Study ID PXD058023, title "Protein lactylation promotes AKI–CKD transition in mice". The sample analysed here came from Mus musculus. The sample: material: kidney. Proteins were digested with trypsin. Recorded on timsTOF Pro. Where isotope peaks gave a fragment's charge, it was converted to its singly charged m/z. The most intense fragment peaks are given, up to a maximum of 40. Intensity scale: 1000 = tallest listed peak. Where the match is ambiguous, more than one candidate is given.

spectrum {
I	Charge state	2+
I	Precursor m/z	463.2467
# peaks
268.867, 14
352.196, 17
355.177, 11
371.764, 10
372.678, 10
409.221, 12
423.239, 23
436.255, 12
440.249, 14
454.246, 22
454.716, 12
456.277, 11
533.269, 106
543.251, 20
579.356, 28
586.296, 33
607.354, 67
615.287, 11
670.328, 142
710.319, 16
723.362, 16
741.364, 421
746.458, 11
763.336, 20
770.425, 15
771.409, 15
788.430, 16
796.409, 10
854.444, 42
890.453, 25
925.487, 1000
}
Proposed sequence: ALAHK[hydroxyisobutyryl]YH, 90%
Modifications: hydroxyisobutyrylation on K5 | Mass error: -3.1 ppm | Bonds covered: 5 of 6 | Measured neutral mass: 924.479 Da | Specificity: one end was not made by the enzyme | Order not fixed by the main ion series: Y6-H7
Peaks accounted for: 533.269 is y3; 670.328 is y4; 741.364 is y5; 854.444 is y6; 607.354 is b5; 579.356 is a5; 454.246 is parent-H2O 2+; 925.487 is parent; 586.296 is AHK[hydroxyisobutyryl]Y internal